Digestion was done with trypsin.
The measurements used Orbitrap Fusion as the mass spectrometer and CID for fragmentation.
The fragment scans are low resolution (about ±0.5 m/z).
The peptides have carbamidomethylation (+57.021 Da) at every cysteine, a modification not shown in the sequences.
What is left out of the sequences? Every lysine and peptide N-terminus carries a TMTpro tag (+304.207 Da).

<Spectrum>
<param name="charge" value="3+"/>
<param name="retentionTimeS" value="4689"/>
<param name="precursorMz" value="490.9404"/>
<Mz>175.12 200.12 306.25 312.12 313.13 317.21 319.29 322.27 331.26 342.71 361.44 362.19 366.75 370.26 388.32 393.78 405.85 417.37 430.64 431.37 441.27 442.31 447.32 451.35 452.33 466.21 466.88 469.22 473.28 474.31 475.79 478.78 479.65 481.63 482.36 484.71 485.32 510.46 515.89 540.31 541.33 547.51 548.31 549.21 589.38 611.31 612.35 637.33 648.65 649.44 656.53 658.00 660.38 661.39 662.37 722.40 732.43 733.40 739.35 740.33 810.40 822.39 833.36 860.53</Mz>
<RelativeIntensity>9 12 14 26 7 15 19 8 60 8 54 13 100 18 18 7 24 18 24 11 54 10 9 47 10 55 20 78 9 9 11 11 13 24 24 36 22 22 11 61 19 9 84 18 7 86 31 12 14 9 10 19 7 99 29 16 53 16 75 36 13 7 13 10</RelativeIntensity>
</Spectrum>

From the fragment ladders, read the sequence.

With a charge of 3+, the precursor at m/z 490.9404 amounts to 1469.799 Da as a neutral molecule.

y ions, from the C-terminus, starting at water plus a proton (19.018):
y1 175.12: +156.10 = R
y2 312.12: +137.00 = H
y3 441.27: +129.15 = E
y4 540.31: +99.04 = V
y5 611.31: +71.00 = A
y6 739.35: +128.04 = Q
y7 810.40: +71.05 = A
Beyond the last y ion, up to the whole peptide (MH+): 660.41 = a gap (residues unknown)

b ions, from the N-terminus, starting at a proton (1.007):
b2 548.31: +547.30 = a gap (could be D + Q, or E + N, or G + W, or R + S, after taking off the terminal +304.21, in either order)
b3 661.39: +113.08 = L/I
b4 732.43: +71.04 = A
b5 860.53: +128.10 = Q

The steps fix [547.30]LAQAVEHR, where a mass stands for residues that they leave open. L stands for leucine or isoleucine, which have the same mass.

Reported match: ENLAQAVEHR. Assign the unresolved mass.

Gap 547.30 -> [TMTpro]-EN (547.293)
Calculated mass 1469.791 Da; observed 1469.799 Da.

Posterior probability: 99%
What each peak is: 175.12 -> y1; 306.25 -> y5^2; 312.12 -> y2; 370.26 -> y6^2; 405.85 -> y7^2; 441.27 -> y3; 442.31 -> y3 13C; 466.21 -> b6^2; 515.89 -> b7^2; 540.31 -> y4; 541.33 -> y4 13C; 548.31 -> b2; 549.21 -> b2 13C; 611.31 -> y5; 612.35 -> y5 13C; 661.39 -> b3; 662.37 -> b3 13C; 722.40 -> y6-17; 732.43 -> b4; 733.40 -> b4 13C; 739.35 -> y6; 740.33 -> y6 13C; 810.40 -> y7; 860.53 -> b5